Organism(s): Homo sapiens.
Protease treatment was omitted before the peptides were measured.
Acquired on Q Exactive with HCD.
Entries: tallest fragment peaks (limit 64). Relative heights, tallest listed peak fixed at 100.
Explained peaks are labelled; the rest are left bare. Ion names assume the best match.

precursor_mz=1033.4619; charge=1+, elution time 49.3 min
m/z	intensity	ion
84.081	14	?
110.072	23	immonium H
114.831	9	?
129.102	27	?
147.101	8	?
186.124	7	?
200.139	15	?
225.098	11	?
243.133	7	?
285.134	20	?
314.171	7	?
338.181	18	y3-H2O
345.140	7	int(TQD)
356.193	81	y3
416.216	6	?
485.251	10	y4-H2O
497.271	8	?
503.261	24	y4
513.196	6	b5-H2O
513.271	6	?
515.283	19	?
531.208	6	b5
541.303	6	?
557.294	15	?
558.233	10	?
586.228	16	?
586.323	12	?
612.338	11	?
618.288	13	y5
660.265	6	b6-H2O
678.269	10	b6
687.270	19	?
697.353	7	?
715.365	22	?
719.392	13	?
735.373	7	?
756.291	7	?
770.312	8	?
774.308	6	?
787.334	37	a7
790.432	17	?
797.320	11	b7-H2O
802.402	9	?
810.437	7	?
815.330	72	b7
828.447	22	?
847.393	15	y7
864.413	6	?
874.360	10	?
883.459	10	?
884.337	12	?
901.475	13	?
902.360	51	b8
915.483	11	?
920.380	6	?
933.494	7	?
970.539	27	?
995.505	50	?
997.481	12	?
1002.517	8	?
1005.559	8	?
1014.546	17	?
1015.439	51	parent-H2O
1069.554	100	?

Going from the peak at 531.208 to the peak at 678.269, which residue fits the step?
A difference of 147.061 is observed; it matches phenylalanine (F), residue mass 147.068.

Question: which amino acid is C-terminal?
It is leucine or isoleucine (L/I).

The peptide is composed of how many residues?
Residue count: 9.

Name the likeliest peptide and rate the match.
GETQDFHSL, 0.99

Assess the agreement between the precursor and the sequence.
The deviation from the calculated m/z of 1033.4585 is +3.3 ppm.

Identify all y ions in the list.
y3, y4, y5 and y7.

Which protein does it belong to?
Nuclear protein localization protein 4 homolog (NPLOC4, Q8TAT6), residues 480 to 488.

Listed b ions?
b5, b6, b7 and b8.